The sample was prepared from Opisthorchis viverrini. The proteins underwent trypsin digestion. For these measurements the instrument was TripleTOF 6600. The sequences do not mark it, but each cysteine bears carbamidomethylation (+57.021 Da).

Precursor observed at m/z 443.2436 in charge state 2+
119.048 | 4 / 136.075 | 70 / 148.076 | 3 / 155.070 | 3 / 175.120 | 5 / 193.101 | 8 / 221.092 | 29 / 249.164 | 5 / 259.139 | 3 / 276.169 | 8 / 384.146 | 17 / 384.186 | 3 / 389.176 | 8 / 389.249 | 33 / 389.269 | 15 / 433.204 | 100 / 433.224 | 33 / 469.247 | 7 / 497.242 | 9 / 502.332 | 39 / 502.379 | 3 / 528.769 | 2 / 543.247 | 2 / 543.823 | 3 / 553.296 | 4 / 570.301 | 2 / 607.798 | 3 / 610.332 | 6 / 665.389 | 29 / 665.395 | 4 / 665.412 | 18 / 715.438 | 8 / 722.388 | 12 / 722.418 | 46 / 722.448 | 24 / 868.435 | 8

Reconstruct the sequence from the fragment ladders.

Since the precursor at m/z 443.2436 has charge 2+, its neutral mass is 884.473 Da.

Starting from water plus a proton (19.018), the y series reads from the C-terminus:
y1 175.120: +156.102 = R
y2 276.169: +101.049 = T
y3 389.249: +113.080 = L/I
y4 502.332: +113.083 = L/I
y5 665.395: +163.063 = Y
y6 722.418: +57.023 = G
Final y -> MH+: 163.06 = Y

Reading from the N-terminal end, the b series starts at a proton (1.007):
b2 221.092: +220.085 = a gap consistent with G + Y
b3 384.146: +163.054 = Y
b4 497.242: +113.096 = L/I
b5 610.332: +113.090 = L/I
End of the b ladder to MH+ - H2O: 257.14 = a gap consistent with E + K, or R + T

The spectrum matches YGYLLTR, whose calculated mass is 884.476 Da. These steps cannot tell L from I.

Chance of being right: 0.99
Peak labels:
175.120: y1
276.169: y2
389.249: y3
502.332: y4
665.395: y5
722.418: y6
221.092: b2
384.146: b3
497.242: b4
610.332: b5
259.139: y2-NH3
193.101: a2
469.247: a4
136.075: immonium Y